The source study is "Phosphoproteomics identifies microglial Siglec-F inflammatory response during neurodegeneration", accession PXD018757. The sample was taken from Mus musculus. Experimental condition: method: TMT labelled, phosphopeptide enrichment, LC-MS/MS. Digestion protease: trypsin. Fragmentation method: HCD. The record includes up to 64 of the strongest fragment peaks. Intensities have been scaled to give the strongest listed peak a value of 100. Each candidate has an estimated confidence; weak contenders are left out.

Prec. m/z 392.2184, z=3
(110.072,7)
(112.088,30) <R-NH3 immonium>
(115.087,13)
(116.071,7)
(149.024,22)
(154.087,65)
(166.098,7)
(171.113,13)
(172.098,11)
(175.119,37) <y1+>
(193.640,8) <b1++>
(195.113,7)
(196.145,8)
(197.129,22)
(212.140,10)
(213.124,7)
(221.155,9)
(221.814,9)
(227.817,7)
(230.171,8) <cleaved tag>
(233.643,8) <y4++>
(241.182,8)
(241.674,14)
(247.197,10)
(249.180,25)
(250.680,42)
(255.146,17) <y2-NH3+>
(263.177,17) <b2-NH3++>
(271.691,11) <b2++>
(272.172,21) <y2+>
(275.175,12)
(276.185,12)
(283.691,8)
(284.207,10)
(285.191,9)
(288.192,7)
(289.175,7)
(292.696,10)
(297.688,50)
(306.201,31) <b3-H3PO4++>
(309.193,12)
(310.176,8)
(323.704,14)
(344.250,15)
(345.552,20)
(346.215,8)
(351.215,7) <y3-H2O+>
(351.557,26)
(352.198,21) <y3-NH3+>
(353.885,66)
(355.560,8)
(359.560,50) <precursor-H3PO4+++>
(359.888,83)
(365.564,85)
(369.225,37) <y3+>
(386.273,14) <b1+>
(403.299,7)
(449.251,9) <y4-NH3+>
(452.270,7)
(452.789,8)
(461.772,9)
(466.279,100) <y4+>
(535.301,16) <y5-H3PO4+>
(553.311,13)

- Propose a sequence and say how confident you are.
  (+229.16)-RRS(+79.97)PPPR (99%)

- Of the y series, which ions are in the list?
  y1, y2, y3 and y4.

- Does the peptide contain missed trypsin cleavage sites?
  Missed sites: 2, after R1 and R2.

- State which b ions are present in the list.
  b1 and b2.